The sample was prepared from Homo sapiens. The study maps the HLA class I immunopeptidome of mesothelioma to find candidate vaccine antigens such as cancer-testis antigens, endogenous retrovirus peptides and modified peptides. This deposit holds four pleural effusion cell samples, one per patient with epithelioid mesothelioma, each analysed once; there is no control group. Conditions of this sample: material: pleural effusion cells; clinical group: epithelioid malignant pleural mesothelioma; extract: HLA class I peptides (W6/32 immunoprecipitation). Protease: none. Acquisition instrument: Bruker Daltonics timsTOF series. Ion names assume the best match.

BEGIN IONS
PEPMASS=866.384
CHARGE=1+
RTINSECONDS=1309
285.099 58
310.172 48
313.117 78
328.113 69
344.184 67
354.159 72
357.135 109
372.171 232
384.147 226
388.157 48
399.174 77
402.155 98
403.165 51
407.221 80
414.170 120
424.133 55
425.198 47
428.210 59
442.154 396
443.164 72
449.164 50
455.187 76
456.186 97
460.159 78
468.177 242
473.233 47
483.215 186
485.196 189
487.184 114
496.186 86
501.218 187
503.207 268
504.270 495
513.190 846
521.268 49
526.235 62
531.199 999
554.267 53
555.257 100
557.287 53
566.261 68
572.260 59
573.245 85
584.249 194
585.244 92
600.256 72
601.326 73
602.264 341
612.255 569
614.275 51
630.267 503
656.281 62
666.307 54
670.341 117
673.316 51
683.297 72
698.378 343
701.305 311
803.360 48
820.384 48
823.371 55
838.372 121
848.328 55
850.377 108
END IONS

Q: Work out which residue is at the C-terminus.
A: Phenylalanine, symbol F.

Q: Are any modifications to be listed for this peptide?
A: No modification to report.

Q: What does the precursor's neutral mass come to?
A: Neutral mass = 1 × (m/z − 1.00728) = 865.377 Da.

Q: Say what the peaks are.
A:
m/z 407.221: y4
m/z 521.268: y6 +GG
m/z 460.159: b5
m/z 531.199: b6 +A
m/z 630.267: b7 +V
m/z 701.305: b8 +A
m/z 442.154: b5-H2O
m/z 513.190: b6-H2O
m/z 612.255: b7-H2O
m/z 683.297: b8-H2O
m/z 503.207: a6
m/z 602.264: a7
m/z 673.316: a8
m/z 443.164: b5-H2O isotope

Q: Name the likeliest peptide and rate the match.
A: EESGGAVAF (secure)

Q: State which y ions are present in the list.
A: y4 and y6.

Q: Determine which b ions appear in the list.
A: b5, b6, b7 and b8.

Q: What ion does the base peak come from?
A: The ion at m/z 531.199 is b6, corresponding to the first 6 residues (EESGGA), charge 1+.

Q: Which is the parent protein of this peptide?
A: Regulatory-associated protein of mTOR (RPTOR, Q8N122), residues 746 to 754.